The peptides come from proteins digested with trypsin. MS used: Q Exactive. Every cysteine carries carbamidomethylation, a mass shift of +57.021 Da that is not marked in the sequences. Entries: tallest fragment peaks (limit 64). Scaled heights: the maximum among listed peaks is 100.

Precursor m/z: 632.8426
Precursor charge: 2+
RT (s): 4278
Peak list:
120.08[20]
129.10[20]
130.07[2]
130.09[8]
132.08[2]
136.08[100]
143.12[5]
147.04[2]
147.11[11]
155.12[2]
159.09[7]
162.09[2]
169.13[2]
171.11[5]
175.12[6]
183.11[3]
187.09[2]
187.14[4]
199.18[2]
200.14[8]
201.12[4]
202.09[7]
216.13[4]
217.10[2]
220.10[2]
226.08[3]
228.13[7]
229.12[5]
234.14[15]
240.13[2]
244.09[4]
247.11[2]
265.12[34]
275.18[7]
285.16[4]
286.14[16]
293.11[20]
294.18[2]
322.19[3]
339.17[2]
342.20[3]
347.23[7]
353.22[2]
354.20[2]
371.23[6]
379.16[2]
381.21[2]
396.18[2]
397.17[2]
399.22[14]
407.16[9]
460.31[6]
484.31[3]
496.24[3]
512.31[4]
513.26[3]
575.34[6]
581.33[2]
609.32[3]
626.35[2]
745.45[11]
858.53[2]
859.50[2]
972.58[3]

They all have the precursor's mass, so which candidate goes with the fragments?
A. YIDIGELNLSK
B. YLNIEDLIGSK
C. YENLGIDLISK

C, which is YENLGIDLISK.

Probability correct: 99%
Ion assignments: 129.10 = y1-H2O, 130.09 = y1-NH3, 136.08 = Imm-Y, 143.12 = int. LG-CO, 147.11 = y1, 171.11 = int. LG, 183.11 = int. IS-H2O, 200.14 = int. NL-CO, 201.12 = int. IS, 216.13 = y2-H2O, 226.08 = int. EN-H2O, 228.13 = int. NL, 229.12 = int. ID, 234.14 = y2, 244.09 = int. EN, 265.12 = a2, 285.16 = int. NLG, 286.14 = int. GID, 293.11 = b2, 342.20 = int. IDL, 347.23 = y3, 379.16 = a3, 399.22 = int. LGID, 407.16 = b3, 460.31 = y4, 575.34 = y5, 745.45 = y7, 858.53 = y8, 972.58 = y9